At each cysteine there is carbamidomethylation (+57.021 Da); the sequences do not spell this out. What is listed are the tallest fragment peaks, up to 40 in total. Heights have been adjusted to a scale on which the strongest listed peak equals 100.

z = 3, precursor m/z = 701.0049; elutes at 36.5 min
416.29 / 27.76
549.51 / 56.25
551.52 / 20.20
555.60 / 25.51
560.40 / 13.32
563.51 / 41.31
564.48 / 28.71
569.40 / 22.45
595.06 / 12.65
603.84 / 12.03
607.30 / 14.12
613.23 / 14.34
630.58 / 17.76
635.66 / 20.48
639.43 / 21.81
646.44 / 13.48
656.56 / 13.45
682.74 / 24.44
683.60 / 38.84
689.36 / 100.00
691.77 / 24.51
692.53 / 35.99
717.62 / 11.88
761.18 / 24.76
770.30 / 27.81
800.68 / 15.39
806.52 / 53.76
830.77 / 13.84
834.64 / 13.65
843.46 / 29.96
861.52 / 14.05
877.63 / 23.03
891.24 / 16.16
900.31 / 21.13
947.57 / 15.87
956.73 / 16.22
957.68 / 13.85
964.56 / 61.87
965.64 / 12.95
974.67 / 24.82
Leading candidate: ESKSINSDLYSANEFIQR (prob. 99%)
Modifications: none
Chemical formula: C90H141N25O33
Monoisotopic mass: 2100.0124 Da
Intensity explained: 48%
Protein: Fructosamine deglycase FrlB (frlB, O32157)
Taxon: Bacillus subtilis
Measured neutral mass: 2099.993 Da
Peak assignments: y(3) (416.29), b(10)-18^2+ (560.40), y(4) (563.51), b(10)^2+ (569.40), b(11)^2+ (613.23), b(12)-18^2+ (639.43), y(5) (692.53), b(14)-18^2+ (761.18), y(6) (806.52), b(15)-18^2+ (834.64), b(15)^2+ or b(8)-18 (843.46), b(8) (861.52), y(7) (877.63), b(16)-18^2+ (891.24), b(16)^2+ (900.31), y(8)-17 (947.57), y(8) (964.56), y(8) iso1 (965.64), b(9) (974.67)

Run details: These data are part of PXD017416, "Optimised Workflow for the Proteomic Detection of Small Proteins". The sample comes from Bacillus subtilis subsp. subtilis str. 168. The sample: strain: 168 trp+; material: cells (intracellular proteins); extract: Arg-C digest; method: LTQ Orbitrap Elite, CID. Fragment ions were generated by CID. Fragment masses are of low resolution, good to about 0.5 m/z.